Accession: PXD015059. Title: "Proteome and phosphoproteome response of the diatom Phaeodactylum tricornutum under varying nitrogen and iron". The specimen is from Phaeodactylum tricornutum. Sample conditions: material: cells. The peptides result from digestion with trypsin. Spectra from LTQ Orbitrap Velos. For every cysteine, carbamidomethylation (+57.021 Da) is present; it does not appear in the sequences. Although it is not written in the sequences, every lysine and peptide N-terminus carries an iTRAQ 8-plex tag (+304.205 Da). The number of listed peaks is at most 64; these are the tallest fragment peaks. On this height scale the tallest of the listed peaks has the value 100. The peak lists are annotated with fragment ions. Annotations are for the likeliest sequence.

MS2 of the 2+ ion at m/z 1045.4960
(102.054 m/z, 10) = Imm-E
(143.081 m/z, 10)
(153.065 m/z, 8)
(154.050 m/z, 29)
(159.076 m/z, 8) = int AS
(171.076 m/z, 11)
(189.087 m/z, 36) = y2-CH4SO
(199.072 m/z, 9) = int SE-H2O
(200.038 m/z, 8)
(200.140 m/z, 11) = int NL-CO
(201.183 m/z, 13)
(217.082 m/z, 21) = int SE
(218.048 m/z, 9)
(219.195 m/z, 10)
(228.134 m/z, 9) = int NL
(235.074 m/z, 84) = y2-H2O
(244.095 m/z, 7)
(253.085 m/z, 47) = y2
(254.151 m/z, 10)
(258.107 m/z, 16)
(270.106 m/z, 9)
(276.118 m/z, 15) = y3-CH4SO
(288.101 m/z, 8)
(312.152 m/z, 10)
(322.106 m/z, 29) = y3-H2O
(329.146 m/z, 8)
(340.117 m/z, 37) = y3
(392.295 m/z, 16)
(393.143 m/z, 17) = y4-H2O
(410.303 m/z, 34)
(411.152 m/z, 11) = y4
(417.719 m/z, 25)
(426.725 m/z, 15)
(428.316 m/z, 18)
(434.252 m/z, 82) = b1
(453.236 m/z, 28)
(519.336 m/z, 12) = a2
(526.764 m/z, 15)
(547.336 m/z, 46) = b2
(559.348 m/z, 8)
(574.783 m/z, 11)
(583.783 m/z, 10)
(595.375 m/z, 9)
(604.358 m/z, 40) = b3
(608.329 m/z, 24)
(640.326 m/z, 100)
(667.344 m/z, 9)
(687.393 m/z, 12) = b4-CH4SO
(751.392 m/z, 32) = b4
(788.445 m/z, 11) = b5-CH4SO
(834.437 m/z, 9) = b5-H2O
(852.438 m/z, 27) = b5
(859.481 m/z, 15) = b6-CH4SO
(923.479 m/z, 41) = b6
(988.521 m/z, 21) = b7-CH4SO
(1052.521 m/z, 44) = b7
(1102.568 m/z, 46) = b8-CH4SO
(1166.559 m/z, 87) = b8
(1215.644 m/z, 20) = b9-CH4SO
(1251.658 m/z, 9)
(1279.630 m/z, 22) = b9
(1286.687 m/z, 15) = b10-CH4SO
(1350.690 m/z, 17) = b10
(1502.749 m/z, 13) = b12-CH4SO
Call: ELGM(ox)TAENLASEIASM(ox)S
Match confidence: 0.99
Modified residues: oxidation on M4 and oxidation on M16
Precursor mass error: -4.2 ppm
Matched intensity: 66%
Cleavages seen: 13 of 16
Source protein: Transketolase (PTTT1_LOCUS46362, A0A8J9SVE5)
Taxon: Phaeodactylum tricornutum
Measured neutral mass: 2088.977 Da
Order taken from the database: S11-I13, M16-S17